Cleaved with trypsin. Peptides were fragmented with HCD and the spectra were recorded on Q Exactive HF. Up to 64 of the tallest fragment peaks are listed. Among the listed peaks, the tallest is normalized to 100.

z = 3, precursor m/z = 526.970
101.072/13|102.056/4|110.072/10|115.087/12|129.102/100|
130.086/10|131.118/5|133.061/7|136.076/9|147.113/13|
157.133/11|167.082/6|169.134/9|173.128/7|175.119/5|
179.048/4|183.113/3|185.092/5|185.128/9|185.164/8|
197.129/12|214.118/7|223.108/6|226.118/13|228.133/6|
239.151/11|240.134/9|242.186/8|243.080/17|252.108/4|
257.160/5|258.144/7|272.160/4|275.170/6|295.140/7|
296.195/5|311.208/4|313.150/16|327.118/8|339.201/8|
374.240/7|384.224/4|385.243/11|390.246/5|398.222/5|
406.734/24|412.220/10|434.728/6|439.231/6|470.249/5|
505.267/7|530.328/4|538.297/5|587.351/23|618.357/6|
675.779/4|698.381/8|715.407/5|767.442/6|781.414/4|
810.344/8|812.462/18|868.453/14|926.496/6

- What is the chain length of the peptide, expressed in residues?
  15 residues in total.

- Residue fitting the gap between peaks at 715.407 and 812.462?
  Gap 97.055: proline (P), residue mass 97.053.

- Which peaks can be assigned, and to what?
  imm Q	101.072
y_1-H2O	129.102
y_1-NH3	130.086
y_1	147.113
int GGV	214.118
b_2	242.186
y_2-H2O	257.160
y_2-NH3	258.144
y_2	275.170
int PSQ-H2O	295.140
int PSQ	313.150
y_3	374.240
b_7^2+	384.224
y_8-NH3^2+	398.222
y_8^2+	406.734
int PSQV	412.220
int QVNP	439.231
y_5	530.328
int PQGGVV	538.297
y_6	587.351
y_7-NH3	698.381
y_7	715.407
b_7	767.442
y_8	812.462
y_9	926.496

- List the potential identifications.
  LKPSQVNPQGGVVQK (0.99)

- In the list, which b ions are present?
  b2 and b7.

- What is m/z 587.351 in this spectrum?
  For m/z 587.351, the assignment is y_6: the last 6 residues (GGVVQK), charge 1+.

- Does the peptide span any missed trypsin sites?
  It has none.